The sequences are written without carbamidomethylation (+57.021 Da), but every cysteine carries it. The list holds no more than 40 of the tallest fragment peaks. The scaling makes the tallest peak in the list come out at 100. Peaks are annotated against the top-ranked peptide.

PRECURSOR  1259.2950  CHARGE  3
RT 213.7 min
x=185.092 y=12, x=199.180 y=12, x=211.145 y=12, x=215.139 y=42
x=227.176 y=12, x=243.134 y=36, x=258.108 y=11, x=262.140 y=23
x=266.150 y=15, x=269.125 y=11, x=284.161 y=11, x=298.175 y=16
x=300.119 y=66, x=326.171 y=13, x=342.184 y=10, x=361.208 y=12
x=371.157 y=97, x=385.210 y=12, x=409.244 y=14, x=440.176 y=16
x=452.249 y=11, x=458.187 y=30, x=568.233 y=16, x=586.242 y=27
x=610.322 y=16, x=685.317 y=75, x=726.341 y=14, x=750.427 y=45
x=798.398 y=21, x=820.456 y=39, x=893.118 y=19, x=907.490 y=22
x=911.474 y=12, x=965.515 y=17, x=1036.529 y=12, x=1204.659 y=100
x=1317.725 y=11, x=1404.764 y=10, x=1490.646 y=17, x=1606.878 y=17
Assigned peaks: 258.108 = b2, 266.150 = int(PSV-H2O), 269.125 = int(PGN), 284.161 = int(PSV), 298.175 = int(SLP), 385.210 = int(SLPS), 452.249 = y4, 610.322 = y6, 726.341 = b7, 820.456 = y8, 907.490 = y9, 1204.659 = y12, 1317.725 = y13, 1404.764 = y14, 1490.646 = b14
Candidate sequences:
#1 EQPGNTVSTGQEDFPSVLLETAASLPSLSPLSAASFK | probable, 90%
Molecular formula: C166H263N41O59; Monoisotopic mass: 3774.8840 Da; Error: -5.5 ppm; Matched intensity: 32%; Cleavages seen: 10 of 36; Source protein: Reticulon (RTN4, A0ABI7VS56); Taxon: Felis catus; Observed mass: 3774.863 Da; Residues the ladder does not order: E1-Q2, P3-V7, S8-F14, P15-A23, P26-L28, P30-L31, S32-A33, A34-K37

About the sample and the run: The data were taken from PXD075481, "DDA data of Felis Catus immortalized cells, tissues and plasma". Taxon: Felis catus. Recorded for this sample: material: brain tissue; health: healthy. enzyme=trypsin. Mass spectrometer Q Exactive HF, fragmentation HCD.